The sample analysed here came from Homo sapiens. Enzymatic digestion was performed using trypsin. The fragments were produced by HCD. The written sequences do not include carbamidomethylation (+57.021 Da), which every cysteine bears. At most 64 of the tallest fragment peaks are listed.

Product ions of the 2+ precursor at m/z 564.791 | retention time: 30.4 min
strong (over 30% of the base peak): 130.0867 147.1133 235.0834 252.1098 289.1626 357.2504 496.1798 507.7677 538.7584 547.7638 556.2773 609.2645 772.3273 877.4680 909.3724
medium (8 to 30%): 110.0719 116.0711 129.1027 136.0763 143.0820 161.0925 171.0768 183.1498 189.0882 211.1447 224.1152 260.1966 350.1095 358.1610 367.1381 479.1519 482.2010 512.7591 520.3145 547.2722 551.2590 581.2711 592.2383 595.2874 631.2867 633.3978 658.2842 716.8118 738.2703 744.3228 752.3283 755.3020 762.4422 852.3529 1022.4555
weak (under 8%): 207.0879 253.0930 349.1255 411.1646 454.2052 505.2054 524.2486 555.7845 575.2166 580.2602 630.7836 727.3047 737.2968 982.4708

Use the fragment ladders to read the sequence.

Precursor at m/z 564.791 and 2+, hence neutral mass 1127.567 Da.

The y series goes from the C-terminus, and its starting value is water plus a proton (19.018):
y1 147.1133: +128.0955 = K
y2 260.1966: +113.0833 = L/I
y3 357.2504: +97.0538 = P
y4 520.3145: +163.0641 = Y
y5 633.3978: +113.0833 = L/I
y6 762.4422: +129.0444 = E
y7 877.4680: +115.0258 = D
MH+ minus the last y ion: 251.11 = tentatively H + N, order unknown

Here is the b series, read from the N-terminus and starting from a proton (1.007):
b2 252.1098: +251.1025 = tentatively H + N, order unknown
b3 367.1381: +115.0283 = D
b4 496.1798: +129.0417 = E
b5 609.2645: +113.0847 = L/I
b6 772.3273: +163.0628 = Y
b8 982.4708: +210.1435 = tentatively L/I + P, order unknown
The gap from the last b ion to the whole peptide (MH+, less water) is 128.09, which corresponds to K

Result: (251.1025 Da)DELYPLK, incomplete where a mass is shown. L = Leu or Ile.

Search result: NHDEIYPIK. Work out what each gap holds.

NH accounts for the 251.1025 gap (calc. 251.102).
Whole peptide: calculated 1127.561 Da, measured 1127.567.

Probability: 0.99
Identified fragments: b6+ = 772.33, y3+ = 357.25, b2+ = 252.11, y7+ = 877.47, b5+ = 609.26, y1+ = 147.11, b2-NH3+ = 235.08, p-NH3++ = 556.28, y8++ = 507.77, y1-NH3+ = 130.09, b4+ = 496.18, imm. Y = 136.08, b6-NH3+ = 755.30, imm. H = 110.07, y4+ = 520.31, y1-H2O+ = 129.10, b5-NH3+ = 592.24, internal-PI-CO = 183.15, y6+ = 762.44, internal-PI = 211.14, b4-NH3+ = 479.15, b3+ = 367.14, y2+ = 260.20, b3-NH3+ = 350.11, a5+ = 581.27, b7-NH3+ = 852.35, a2+ = 224.12, internal-DEI = 358.16, y5+ = 633.40, b8+ = 982.47, b3-H2O+ = 349.13, internal-HD = 253.09, p-H2O++ = 555.78